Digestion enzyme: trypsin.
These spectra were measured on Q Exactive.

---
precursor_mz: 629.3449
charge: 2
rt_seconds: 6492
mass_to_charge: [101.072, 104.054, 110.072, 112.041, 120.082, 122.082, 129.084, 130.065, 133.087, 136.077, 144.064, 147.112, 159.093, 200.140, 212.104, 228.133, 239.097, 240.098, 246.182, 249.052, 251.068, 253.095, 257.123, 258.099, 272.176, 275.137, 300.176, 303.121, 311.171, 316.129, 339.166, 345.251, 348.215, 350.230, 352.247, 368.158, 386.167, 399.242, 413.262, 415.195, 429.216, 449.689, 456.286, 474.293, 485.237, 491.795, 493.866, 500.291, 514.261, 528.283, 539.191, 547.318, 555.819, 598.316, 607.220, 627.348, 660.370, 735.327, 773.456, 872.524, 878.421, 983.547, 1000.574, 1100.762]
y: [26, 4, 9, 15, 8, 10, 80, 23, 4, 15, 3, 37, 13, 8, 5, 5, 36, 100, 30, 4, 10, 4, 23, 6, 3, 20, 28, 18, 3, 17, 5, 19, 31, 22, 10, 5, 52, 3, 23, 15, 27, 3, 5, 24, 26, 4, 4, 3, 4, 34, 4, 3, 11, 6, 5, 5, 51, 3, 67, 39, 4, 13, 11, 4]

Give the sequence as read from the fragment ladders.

The neutral mass calculated from the precursor m/z 629.3449 and charge 2+ is 1256.675 Da.

Here is the y series, read from the C-terminus and starting from water plus a proton (19.018):
y1 147.112: +128.094 = K
y2 246.182: +99.070 = V
y3 345.251: +99.069 = V
y4 474.293: +129.042 = E
y5 660.370: +186.077 = W
y6 773.456: +113.086 = L/I
y7 872.524: +99.068 = V
y8 1000.574: +128.050 = Q
MH+ - last y ion: 257.11 = a gap that could be A + W, or E + Q

Reading the b ions from the N-terminus, with a proton (1.007) as the start:
b 386.167: +385.160 = a stretch that the mass alone does not identify
b 485.237: +99.070 = V
b 598.316: +113.079 = L/I

From these steps alone: [gap 257.11]QVLWEVVK. Leu and Ile weigh the same, so both are written L.

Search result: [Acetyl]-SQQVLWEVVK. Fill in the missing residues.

[Acetyl]-SQ weighs 257.101, for the gap of 257.11.
The whole peptide comes to 1256.676 Da, against 1256.675 measured.

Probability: 0.99
Labelled peaks: 147.112 [y(1)]; 246.182 [y(2)]; 345.251 [y(3)]; 474.293 [y(4)]; 660.370 [y(5)]; 773.456 [y(6)]; 872.524 [y(7)]; 1000.574 [y(8)]; 386.167 [b(3)]; 485.237 [b(4)]; 598.316 [b(5)]; 456.286 [y(4)-H2O]; 983.547 [y(8)-NH3]; 491.795 [y(8)-H2O^2+]; 555.819 [y(9)-H2O^2+]; 240.098 [b(2)-H2O]; 368.158 [b(3)-H2O]; 200.140 [internal QV-CO]; 228.133 [internal QV]; 257.123 [internal QQ]; 316.129 [internal WE]; 399.242 [internal VLW]; 415.195 [internal WEV]; 429.216 [internal LWE]; 528.283 [internal VLWE]; 101.072 [Imm-Q]; 159.093 [Imm-W]